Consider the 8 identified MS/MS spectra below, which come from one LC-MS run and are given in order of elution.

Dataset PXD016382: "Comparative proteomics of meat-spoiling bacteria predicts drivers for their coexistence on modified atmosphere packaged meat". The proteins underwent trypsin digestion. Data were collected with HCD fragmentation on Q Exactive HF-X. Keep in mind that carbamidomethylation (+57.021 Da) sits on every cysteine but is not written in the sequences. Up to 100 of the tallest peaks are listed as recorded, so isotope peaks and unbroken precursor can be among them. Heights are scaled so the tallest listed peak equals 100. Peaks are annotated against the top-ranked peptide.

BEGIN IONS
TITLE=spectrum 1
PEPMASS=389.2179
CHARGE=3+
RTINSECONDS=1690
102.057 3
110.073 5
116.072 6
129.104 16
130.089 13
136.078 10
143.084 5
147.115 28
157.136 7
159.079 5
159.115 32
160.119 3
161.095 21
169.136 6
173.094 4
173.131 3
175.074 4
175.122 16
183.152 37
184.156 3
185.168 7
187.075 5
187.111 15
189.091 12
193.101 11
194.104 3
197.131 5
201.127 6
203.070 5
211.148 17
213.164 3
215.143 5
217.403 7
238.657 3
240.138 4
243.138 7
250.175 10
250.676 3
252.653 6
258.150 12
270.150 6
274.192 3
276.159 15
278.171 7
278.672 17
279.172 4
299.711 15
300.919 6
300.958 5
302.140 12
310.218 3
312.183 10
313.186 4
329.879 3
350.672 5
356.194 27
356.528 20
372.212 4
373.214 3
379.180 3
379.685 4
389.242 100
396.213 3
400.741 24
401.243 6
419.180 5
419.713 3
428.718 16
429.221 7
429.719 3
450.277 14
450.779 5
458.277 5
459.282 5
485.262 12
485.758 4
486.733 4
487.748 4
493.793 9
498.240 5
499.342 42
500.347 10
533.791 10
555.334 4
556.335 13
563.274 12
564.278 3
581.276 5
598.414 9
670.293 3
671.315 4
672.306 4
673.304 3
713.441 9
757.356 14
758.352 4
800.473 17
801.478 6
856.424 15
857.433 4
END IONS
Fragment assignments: 147.115 y1 +K; 276.159 y2 +E; 563.274 y5 +GTE; 350.672 y6 2+ +H; 757.356 y7 +G; 379.180 y7 2+; 856.424 y8 +V; 428.718 y8 2+; 485.262 y9 2+ +I; 533.791 y10 2+ +P; 356.194 y10 3+; 197.131 b2 +VP; 310.218 b3 +I; 129.104 y1-H2O; 130.089 y1-NH3; 258.150 y2-H2O; 419.713 y8-H2O 2+; 372.212 b8-H2O 2+; 169.136 a2; 102.057 E immonium; 110.073 H immonium; 356.528 y10 3+ 13C; 429.221 y8 2+ 13C; 429.719 y8 2+ 13C2; 564.278 y5 13C; 857.433 y8 13C
Top hit: VPIVGHGTEEK
Assignment confidence: 0.99

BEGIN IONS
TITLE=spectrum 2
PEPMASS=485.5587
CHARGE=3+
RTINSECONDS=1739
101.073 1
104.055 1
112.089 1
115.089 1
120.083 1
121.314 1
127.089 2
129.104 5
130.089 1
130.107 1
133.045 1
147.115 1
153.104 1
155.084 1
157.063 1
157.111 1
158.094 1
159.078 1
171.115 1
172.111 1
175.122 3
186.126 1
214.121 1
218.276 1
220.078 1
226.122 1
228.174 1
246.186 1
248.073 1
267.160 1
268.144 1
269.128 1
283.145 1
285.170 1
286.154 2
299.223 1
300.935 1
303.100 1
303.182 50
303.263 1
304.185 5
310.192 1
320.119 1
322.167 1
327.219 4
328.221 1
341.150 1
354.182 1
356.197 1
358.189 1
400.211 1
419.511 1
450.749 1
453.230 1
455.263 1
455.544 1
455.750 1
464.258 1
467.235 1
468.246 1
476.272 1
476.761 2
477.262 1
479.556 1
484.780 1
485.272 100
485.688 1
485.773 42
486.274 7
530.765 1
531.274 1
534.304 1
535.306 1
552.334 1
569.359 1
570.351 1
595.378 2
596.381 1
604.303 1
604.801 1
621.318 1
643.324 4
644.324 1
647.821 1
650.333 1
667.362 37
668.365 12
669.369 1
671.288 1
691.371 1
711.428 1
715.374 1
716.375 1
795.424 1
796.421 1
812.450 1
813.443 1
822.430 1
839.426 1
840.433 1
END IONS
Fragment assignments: 147.115 y1 +K; 246.186 y2 +V; 715.374 y6; 358.189 y6 2+; 450.749 y8 2+ +GK; 530.765 y9 2+ +C; 604.303 y10 2+ +F; 647.821 y11 2+ +S; 248.073 b2 +CS; 133.045 a1; 220.078 a2; 479.556 prec-H2O 3+; 120.083 F immonium; 604.801 y10 2+ 13C; 716.375 y6 13C
Top hit: CSFCGKPQDEVK
Assignment confidence: 0.90

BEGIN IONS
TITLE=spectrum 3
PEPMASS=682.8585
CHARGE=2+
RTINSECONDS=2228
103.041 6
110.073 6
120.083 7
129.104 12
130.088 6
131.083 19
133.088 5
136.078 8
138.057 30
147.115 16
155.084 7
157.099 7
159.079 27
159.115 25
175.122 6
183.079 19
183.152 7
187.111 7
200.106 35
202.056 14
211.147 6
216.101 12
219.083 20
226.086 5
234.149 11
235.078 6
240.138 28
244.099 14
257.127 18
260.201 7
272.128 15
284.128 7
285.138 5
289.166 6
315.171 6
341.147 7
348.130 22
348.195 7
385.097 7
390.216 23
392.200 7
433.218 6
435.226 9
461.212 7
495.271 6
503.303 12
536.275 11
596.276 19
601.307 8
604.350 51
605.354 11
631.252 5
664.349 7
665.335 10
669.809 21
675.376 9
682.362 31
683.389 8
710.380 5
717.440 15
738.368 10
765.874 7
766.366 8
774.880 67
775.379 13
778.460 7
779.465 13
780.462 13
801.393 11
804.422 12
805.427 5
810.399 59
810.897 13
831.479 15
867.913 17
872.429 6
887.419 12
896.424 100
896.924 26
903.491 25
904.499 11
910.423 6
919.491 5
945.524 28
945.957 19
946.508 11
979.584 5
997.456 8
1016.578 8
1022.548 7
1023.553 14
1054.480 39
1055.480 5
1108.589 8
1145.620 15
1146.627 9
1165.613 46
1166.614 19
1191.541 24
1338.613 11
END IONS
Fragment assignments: 175.122 y1 +R; 289.166 y2 +N; 390.216 y3 +T; 503.303 y4 +I; 604.350 y5 +T; 717.440 y6 +I; 831.479 y7 +N; 945.524 y8 +N; 1108.589 y9 +Y; 1165.613 y10 +G; 200.106 b2 +AQ; 257.127 b3 +G; 183.079 b2-NH3; 631.252 b6-NH3; 136.078 Y immonium; 605.354 y5 13C; 1166.614 y10 13C
Top hit: AQGYNNITITNR
Assignment confidence: 0.99

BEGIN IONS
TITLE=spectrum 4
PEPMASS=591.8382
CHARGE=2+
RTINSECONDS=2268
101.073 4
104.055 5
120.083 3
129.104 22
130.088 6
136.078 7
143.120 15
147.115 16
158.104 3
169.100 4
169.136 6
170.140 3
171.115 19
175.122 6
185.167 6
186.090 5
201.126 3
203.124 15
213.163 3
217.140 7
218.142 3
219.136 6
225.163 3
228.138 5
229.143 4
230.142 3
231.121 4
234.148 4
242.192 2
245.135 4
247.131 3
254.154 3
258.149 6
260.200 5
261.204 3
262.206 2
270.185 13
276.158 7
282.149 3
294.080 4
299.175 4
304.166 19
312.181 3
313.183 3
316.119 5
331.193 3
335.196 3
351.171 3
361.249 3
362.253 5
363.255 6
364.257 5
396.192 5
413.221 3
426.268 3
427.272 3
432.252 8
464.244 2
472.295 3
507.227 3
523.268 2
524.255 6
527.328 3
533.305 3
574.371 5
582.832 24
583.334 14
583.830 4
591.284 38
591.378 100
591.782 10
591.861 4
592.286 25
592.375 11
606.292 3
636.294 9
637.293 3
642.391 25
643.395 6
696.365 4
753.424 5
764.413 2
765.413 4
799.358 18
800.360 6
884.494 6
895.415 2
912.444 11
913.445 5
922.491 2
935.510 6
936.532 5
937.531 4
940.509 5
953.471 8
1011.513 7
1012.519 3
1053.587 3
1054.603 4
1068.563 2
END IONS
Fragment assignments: 147.115 y1 +K; 276.158 y2 +E; 432.252 y4 +GV; 642.391 y6 +PL; 884.494 y8 +NQ; 1054.603 y10 +GL; 186.090 b2 +QG; 299.175 b3 +L; 413.221 b4 +N; 129.104 y1-H2O; 130.088 y1-NH3; 258.149 y2-H2O; 527.328 y5-H2O; 313.183 y6-NH3 2+; 753.424 y7-NH3; 282.149 b3-NH3; 396.192 b4-NH3; 523.268 b5-H2O; 524.255 b5-NH3; 101.073 a1; 582.832 prec-H2O 2+; 583.334 prec-H2O 2+ 13C; 643.395 y6 13C
Top hit: QGLNQPLGVEK
Assignment confidence: 0.99
Probable second peptide in the scan: AVVLYGDESTK (2+, m/z 591.32): 171.115 b2; 270.185 b3; 335.196 y3; 464.244 y4; 636.294 y6; 799.358 y7; 912.444 y8; 1011.513 y9

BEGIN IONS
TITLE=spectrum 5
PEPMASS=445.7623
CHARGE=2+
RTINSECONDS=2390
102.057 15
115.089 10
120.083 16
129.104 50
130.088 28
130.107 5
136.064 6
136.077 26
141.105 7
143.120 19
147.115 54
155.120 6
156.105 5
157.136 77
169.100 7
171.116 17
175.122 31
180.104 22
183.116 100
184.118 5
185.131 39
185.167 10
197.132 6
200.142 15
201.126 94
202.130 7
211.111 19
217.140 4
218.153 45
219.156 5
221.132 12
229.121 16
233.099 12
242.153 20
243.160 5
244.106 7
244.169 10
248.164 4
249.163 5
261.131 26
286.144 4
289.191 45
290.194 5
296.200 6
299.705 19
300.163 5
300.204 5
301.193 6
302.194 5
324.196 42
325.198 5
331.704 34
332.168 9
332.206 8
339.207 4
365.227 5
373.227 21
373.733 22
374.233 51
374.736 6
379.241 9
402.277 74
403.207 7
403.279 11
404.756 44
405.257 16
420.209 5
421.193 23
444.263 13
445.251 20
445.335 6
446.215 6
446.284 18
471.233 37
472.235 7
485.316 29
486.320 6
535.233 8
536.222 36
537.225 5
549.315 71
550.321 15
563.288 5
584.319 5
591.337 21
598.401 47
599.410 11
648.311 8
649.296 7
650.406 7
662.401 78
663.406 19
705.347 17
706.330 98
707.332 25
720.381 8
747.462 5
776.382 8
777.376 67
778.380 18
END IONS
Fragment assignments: 147.115 y1 +K; 218.153 y2 +A; 289.191 y3 +A; 402.277 y4 +L; 549.315 y5 +M(+15.99); 662.401 y6 +L; 331.704 y6 2+; 229.121 b2 +EV; 129.104 y1-H2O; 130.088 y1-NH3; 200.142 y2-H2O; 485.316 y5-CH4SO; 598.401 y6-CH4SO; 299.705 y6-CH4SO 2+; 211.111 b2-H2O; 324.196 b3-H2O; 471.233 b4-H2O; 584.319 b5-H2O; 102.057 a1; 201.126 a2; 332.168 internal M(+15.99)LA; 403.207 internal M(+15.99)LAA; 445.251 internal LM(+15.99)LA; 130.107 y1-H2O 13C; 202.130 a2 13C; 219.156 y2 13C; 290.194 y3 13C; 300.204 y6-CH4SO 2+ 13C; 325.198 b3-H2O 13C; 332.206 y6 2+ 13C; 403.279 y4 13C; 472.235 b4-H2O 13C; 486.320 y5-CH4SO 13C; 550.321 y5 13C; 663.406 y6 13C
Top hit: EVLM(+15.99)LAAK
Assignment confidence: 0.99

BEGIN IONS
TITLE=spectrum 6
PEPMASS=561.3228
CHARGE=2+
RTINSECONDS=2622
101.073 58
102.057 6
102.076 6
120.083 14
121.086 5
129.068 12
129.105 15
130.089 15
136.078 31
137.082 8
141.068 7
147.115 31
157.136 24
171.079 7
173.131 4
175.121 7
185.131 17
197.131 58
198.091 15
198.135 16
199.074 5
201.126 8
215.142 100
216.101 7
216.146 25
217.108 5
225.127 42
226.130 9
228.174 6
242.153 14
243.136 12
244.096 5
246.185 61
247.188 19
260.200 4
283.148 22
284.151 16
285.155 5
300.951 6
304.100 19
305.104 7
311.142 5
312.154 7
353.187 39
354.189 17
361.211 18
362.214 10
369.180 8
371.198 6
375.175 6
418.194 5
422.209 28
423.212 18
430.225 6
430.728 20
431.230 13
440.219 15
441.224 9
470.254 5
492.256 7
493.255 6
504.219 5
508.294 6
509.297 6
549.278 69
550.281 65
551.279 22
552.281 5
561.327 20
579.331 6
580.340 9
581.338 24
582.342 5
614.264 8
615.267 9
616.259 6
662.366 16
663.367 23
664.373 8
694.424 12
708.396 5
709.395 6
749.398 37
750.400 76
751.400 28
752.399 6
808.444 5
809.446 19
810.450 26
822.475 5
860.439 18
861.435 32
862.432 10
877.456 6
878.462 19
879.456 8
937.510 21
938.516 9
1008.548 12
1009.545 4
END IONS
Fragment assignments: 147.115 y1 +K; 260.200 y2 +I; 581.338 y5 +GYT; 694.424 y6 +L; 822.475 y7 +Q; 937.510 y8 +D; 1008.548 y9 +A; 185.131 b2 +LA; 129.105 y1-H2O; 130.089 y1-NH3; 157.136 a2; 101.073 Q immonium; 136.078 Y immonium; 102.076 Q immonium 13C; 137.082 Y immonium 13C; 582.342 y5 13C; 938.516 y8 13C; 1009.545 y9 13C
Top hit: LADQLGYTIK
Assignment confidence: 0.99
Probable second peptide in the scan: ELQSLGMDVK (2+, m/z 560.30): 243.136 b2; 246.185 y2; 361.211 y3; 371.198 b3; 492.256 y4; 549.278 y5; 662.366 y6; 749.398 y7; 877.456 y8

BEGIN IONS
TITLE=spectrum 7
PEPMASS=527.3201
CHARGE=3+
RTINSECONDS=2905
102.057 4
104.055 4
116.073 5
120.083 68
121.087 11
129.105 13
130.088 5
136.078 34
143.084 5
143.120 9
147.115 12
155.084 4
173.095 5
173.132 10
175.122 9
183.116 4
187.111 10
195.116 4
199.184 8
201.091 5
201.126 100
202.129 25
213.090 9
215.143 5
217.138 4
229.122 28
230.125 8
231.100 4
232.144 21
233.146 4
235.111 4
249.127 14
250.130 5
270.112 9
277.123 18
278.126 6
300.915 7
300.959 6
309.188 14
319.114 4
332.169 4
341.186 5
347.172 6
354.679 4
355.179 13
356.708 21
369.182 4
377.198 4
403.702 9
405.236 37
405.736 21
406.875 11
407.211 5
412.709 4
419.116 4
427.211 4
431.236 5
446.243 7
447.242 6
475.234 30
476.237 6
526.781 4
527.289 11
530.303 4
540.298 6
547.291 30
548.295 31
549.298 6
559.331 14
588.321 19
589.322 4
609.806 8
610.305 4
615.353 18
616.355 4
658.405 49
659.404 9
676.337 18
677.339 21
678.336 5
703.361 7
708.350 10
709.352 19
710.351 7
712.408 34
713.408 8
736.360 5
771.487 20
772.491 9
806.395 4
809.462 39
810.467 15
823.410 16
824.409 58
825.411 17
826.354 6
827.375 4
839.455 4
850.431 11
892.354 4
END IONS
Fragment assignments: 147.115 y1 +K; 615.353 y6; 712.408 y7 +P; 356.708 y7 2+; 809.462 y8 +P; 405.236 y8 2+; 559.331 b5; 658.405 b6 +V; 771.487 b7 +I; 129.105 y1-H2O; 130.088 y1-NH3; 187.111 y2-NH3; 431.236 internal PFSV; 530.303 internal PFSVV; 120.083 F immonium; 121.087 F immonium 13C; 405.736 y8 2+ 13C; 616.355 y6 13C; 659.404 b6 13C; 713.408 y7 13C; 772.491 b7 13C; 810.467 y8 13C
Top hit: KPFSVVIPPPNVTGK
Assignment confidence: 0.99
Probable second peptide in the scan: DIFETVDGR (2+, m/z 526.26): 175.122 y1; 229.122 b2; 232.144 y2; 347.172 y3; 446.243 y4; 547.291 y5; 676.337 y6; 823.410 y7

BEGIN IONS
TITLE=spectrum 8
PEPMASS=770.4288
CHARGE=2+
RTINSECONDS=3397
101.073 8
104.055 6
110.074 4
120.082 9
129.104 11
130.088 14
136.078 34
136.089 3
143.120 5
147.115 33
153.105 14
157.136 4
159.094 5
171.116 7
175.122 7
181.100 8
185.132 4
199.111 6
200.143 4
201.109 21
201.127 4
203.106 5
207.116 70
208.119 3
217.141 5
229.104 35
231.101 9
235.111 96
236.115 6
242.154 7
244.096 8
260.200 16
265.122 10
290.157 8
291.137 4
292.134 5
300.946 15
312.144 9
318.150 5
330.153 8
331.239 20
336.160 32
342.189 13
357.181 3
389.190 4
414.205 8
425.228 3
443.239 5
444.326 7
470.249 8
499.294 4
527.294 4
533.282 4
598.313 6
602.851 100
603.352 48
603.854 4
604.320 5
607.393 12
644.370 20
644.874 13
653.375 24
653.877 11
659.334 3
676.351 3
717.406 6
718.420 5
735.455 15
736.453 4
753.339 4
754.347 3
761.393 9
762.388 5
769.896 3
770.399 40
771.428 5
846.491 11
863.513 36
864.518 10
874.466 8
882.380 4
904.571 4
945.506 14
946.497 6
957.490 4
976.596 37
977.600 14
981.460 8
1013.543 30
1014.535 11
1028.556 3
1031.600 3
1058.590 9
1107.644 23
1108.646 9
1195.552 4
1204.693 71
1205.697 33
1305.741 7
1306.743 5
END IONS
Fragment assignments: 147.115 y1 +K; 260.200 y2 +I; 331.239 y3 +A; 444.326 y4 +L; 607.393 y5 +Y; 735.455 y6 +Q; 863.513 y7 +Q; 976.596 y8 +I; 1107.644 y9 +M; 1204.693 y10 +P; 602.851 y10 2+; 1305.741 y11 +T; 653.375 y11 2+; 235.111 b2 +AY; 336.160 b3 +T; 129.104 y1-H2O; 130.088 y1-NH3; 718.420 y6-NH3; 846.491 y7-NH3; 644.370 y11-H2O 2+; 318.150 b3-H2O; 659.334 b6-H2O; 207.116 a2; 157.136 internal LA-CO; 171.116 internal TP-CO; 181.100 internal TP-H2O; 185.132 internal LA; 199.111 internal TP; 201.109 internal PM-CO; 229.104 internal PM; 242.154 internal IQ; 265.122 internal YT; 292.134 internal QY; 312.144 internal TPM-H2O; 330.153 internal TPM; 342.189 internal PMI; 443.239 internal TPMI; 470.249 internal PMIQ; 533.282 internal IQQY; 598.313 internal PMIQQ; 101.073 Q immonium; 104.055 M immonium; 136.078 Y immonium; 208.119 a2 13C; 236.115 b2 13C; 603.352 y10 2+ 13C; 603.854 y10 2+ 13C2; 644.874 y11-H2O 2+ 13C; 653.877 y11 2+ 13C; 736.453 y6 13C; 864.518 y7 13C; 977.600 y8 13C; 1108.646 y9 13C; 1205.697 y10 13C; 1306.743 y11 13C
Top hit: AYTPMIQQYLAIK
Assignment confidence: 0.99